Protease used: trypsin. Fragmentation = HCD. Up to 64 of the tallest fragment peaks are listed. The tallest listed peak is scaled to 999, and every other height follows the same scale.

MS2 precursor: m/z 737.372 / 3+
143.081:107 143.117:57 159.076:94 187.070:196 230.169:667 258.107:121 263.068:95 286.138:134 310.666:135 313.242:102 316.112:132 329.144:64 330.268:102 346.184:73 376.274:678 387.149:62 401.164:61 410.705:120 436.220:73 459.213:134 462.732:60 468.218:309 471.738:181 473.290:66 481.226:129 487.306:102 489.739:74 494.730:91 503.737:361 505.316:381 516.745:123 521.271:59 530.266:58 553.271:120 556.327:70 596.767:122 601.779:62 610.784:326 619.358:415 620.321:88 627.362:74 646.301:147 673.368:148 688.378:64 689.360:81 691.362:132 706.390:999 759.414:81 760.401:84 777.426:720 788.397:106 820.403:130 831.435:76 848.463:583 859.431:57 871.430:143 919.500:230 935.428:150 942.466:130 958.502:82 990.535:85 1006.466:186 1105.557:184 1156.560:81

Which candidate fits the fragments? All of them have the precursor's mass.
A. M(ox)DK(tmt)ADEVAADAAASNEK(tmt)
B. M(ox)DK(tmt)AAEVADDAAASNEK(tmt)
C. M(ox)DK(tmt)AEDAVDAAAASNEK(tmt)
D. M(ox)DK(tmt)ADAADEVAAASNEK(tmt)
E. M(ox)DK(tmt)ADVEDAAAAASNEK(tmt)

Result: C, M(ox)DK(tmt)AEDAVDAAAASNEK(tmt). The b and y ion matches total 17 for A, 13 for B, 22 for C, 14 for D and 15 for E.

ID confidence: confident
Explained peaks:
143.08	int(AA)
159.08	int(AS)
187.07	int(DA)
230.17	whole tag
258.11	int(DAA)
263.07	b2
286.14	int(DAV)
310.67	b3²⁺
316.11	int(AED)
329.14	int(DAAA)
346.18	b4²⁺
376.27	y1
387.15	int(AEDA)
401.16	int(DAVD)
410.71	b5²⁺
459.21	b6-H2O²⁺
468.22	b6²⁺
473.29	int(DK(tmt))
487.31	y2-H2O
494.73	b7-H2O²⁺
503.74	b7²⁺
505.32	y2
553.27	b8²⁺
556.33	b3-CH4SO
601.78	b9-H2O²⁺
610.78	b9²⁺
619.36	y3
620.32	b3
627.36	b4-CH4SO
646.30	b10²⁺
673.37	int(DK(tmt)AE)
688.38	y4-H2O
689.36	y4-NH3
691.36	b4
706.39	y4
759.41	y5-H2O
760.40	y5-NH3
777.43	y5
820.40	b5
831.44	y6-NH3
848.46	y6
871.43	b6-CH4SO
919.50	y7
935.43	b6
942.47	b7-CH4SO
990.54	y8
1006.47	b7
1105.56	y9
1156.56	b9-CH4SO